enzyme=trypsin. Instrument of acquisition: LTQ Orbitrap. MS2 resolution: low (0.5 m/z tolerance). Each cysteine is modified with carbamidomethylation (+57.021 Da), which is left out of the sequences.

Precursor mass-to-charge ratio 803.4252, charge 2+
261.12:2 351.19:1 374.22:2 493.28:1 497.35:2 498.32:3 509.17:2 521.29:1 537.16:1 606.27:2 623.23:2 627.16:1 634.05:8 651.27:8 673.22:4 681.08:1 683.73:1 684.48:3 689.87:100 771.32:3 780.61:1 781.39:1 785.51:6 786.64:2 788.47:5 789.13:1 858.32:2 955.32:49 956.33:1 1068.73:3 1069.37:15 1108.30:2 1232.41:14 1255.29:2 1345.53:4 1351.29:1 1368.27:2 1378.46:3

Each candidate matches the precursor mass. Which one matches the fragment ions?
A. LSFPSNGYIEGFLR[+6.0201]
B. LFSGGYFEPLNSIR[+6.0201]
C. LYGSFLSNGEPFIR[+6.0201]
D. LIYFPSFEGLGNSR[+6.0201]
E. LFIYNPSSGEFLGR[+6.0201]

Final answer: E, LFIYNPSSGEFLGR[+6.0201]. The matched b and y ions number 3 for A, 3 for B, 2 for C, 4 for D and 18 for E.

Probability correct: 99%
Assigned peaks: 498.32 (y4); 627.16 (y5); 634.05 (b5-NH3); 651.27 (b5); 673.22 (y12++); 684.48 (y6); 771.32 (y7); 858.32 (y8); 955.32 (y9); 956.33 (y9 isotope); 1069.37 (y10); 1232.41 (y11); 1345.53 (y12)